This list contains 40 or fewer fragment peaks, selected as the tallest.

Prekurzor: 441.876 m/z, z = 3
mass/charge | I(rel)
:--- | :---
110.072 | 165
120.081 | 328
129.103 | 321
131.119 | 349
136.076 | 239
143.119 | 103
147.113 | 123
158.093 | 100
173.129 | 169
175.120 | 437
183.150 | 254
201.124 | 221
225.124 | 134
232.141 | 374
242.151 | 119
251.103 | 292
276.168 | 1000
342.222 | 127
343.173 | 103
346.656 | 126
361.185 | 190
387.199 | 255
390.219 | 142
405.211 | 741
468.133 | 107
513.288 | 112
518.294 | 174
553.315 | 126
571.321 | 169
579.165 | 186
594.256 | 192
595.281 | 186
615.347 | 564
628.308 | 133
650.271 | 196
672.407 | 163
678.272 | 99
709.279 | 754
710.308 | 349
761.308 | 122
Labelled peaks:
y1 175.12
y2 276.17
y3 405.21
y4 518.29
y5 615.35
b2 242.15
b6 709.28
y1-NH3 158.09
y3-H2O 387.20
b2-NH3 225.12
int ND(+23.96)VD 468.13
Assignment: LQNDVDPIETR, carrying an aluminium ion in place of three protons (+23.958 Da) at an undetermined site
ID confidence: very likely
Lower-ranked matches: nothing close

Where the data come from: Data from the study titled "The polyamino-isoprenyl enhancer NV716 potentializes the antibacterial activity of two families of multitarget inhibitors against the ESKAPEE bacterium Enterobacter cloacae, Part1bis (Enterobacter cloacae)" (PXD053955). The specimen is from Enterobacter cloacae. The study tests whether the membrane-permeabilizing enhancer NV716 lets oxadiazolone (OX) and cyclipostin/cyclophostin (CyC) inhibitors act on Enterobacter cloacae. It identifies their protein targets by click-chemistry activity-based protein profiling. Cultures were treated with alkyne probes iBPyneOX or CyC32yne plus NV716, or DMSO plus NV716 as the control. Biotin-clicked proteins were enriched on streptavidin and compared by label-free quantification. Conditions of this sample: strain: ATCC 23355; material: cell lysate; extract: streptavidin enrichment of click-labelled proteins. The sample was digested using trypsin. Instrument used: Q Exactive Plus. These are deconvoluted peaks, so an ion of higher charge, the precursor included, can appear at its 1+ m/z.